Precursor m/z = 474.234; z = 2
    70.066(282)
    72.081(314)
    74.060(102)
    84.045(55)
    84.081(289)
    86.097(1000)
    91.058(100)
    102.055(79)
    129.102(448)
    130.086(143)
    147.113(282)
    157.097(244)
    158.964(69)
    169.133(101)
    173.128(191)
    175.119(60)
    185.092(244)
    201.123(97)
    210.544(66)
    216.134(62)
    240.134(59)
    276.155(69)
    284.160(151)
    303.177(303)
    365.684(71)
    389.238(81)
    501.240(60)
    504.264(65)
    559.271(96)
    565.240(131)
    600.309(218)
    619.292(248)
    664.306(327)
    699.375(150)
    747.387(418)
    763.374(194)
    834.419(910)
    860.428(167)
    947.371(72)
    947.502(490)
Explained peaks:
| m/z | ion |
|---|---|
| 175.119 | y1+ +R |
| 303.177 | y2+ +Q |
| 565.240 | y4+ +M[Oxidation]D |
| 664.306 | y5+ +V |
| 763.374 | y6+ +V |
| 860.428 | y7+ +P |
| 185.092 | b2+ +SP |
| 284.160 | b3+ +V |
| 501.240 | y4-CH4SO+ |
| 600.309 | y5-CH4SO+ |
| 699.375 | y6-CH4SO+ |
| 157.097 | a2+ |
| 70.066 | P immonium |
| 72.081 | V immonium |
| 84.045 | Q-NH3 immonium |
Proposed sequence: SPVVM[Oxidation]DQR (prob. 99%)
Modifications: oxidation on M5; Calculated mass: 946.4542 Da; Cleavages seen: 6 of 7; Precursor neutral mass: 946.453 Da; Residues whose order the peaks leave open: M5-D6

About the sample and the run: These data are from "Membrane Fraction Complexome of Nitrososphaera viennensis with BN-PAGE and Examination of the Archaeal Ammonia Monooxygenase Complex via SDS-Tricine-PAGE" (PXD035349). This one is from Nitrososphaera viennensis EN76. Experimental condition: strain: EN76; material: membrane fraction; medium: freshwater medium with ammonium chloride and pyruvate; setting: continuous bioreactor culture; extract: n-dodecyl-beta-D-maltoside solubilised membrane proteins, gel bands. The proteins underwent trypsin digestion. MS instrument: Q Exactive HF. Where isotope peaks gave a fragment's charge, it was converted to its singly charged m/z.